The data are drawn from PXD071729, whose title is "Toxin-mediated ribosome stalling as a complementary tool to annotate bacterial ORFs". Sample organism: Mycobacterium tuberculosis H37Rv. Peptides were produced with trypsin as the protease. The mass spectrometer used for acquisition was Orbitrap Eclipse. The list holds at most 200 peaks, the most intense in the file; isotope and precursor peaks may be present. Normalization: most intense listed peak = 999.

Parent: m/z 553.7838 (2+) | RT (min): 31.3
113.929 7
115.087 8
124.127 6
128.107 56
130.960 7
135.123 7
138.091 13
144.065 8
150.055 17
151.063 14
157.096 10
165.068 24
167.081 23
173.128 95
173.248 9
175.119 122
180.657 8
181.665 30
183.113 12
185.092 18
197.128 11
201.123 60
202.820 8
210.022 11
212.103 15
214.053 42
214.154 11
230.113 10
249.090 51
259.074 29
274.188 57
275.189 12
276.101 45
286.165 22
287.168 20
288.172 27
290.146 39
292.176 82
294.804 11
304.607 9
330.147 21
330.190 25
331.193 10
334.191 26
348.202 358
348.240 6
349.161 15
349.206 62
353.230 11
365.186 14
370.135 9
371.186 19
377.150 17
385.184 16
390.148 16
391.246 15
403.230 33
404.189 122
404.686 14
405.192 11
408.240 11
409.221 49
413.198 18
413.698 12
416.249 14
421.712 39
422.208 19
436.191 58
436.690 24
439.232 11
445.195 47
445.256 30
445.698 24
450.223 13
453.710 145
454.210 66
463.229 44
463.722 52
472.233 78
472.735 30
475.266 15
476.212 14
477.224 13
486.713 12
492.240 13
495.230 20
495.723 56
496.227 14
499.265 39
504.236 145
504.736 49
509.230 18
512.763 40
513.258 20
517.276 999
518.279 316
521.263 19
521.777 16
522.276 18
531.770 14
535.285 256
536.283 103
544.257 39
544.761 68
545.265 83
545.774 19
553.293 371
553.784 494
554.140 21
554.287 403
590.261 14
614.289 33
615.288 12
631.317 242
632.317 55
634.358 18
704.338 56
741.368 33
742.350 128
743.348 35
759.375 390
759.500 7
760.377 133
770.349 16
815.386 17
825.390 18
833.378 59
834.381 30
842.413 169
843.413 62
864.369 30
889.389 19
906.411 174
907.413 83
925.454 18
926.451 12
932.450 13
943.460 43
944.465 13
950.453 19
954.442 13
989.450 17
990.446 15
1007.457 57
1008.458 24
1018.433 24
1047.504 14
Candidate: RAYTPDEVR
ID confidence: 0.85
PTMs: none | Molecular formula: C47H75N15O16 | Calculated monoisotopic mass: 1105.5516 Da | Mass error: +1.3 ppm | Matched intensity: 16% | Backbone bonds with an ion: 4 of 8 | Neutral mass: 1105.553 Da | Order taken from the database: A2-D6
Identified fragments: 175.119 -> y1, 274.188 -> y2, 275.189 -> y2 M+1, 403.230 -> y3, 545.265 -> p-NH3^2, 553.784 -> p^2, 554.287 -> p^2 M+1, 704.338 -> b6, 833.378 -> b7, 834.381 -> b7 M+1, 932.450 -> b8, 950.453 -> y8
Probably co-isolated: VTM[+15.9949]QNLNDR (2+), giving 201.123 -> b2, 290.146 -> y2, 404.189 -> y3, 517.276 -> y4, 590.261 -> b5, 631.317 -> y5, 759.375 -> y6, 906.411 -> y7, 1007.457 -> y8